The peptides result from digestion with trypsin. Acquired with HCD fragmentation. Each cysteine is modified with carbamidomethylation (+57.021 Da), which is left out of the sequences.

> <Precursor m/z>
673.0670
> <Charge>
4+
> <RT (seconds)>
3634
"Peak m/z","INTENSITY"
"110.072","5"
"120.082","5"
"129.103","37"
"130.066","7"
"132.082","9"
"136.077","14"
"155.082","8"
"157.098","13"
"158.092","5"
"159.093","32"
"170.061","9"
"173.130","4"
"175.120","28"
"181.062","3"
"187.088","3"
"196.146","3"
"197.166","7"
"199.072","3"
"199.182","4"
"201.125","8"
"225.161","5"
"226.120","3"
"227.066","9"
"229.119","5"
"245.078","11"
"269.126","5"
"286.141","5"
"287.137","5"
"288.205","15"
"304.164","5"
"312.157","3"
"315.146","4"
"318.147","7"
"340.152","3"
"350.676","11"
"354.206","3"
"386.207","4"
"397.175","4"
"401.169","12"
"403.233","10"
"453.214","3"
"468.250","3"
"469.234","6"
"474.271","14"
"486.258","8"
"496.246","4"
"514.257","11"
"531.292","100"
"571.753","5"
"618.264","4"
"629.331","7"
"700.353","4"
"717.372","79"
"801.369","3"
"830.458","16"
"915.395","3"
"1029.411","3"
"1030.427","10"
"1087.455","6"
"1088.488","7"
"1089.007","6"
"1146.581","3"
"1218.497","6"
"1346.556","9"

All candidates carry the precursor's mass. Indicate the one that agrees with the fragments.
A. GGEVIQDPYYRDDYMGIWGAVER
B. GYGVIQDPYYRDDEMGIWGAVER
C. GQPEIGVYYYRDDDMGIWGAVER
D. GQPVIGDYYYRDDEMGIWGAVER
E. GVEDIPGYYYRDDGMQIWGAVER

Best fit: E
Count the b and y ions that match: 7 for A, 7 for B, 7 for C, 7 for D and 12 for E.

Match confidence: firm
Peaks accounted for: {"129.103": "a2", "136.077": "Y immonium", "155.082": "PG internal", "157.098": "b2", "158.092": "y1-NH3", "159.093": "W immonium", "175.120": "y1", "201.125": "VE-CO internal", "227.066": "ED-H2O internal", "229.119": "VE internal", "245.078": "ED internal", "286.141": "b3", "287.137": "y2-NH3", "304.164": "y2", "315.146": "WGA internal", "318.147": "PGY internal", "350.676": "y6-NH3²⁺", "386.207": "y3-NH3", "401.169": "b4", "403.233": "y3", "474.271": "y4", "486.258": "a5", "496.246": "b5-H2O", "514.257": "b5", "531.292": "y5", "700.353": "y6-NH3", "717.372": "y6", "830.458": "y7", "1146.581": "y10"}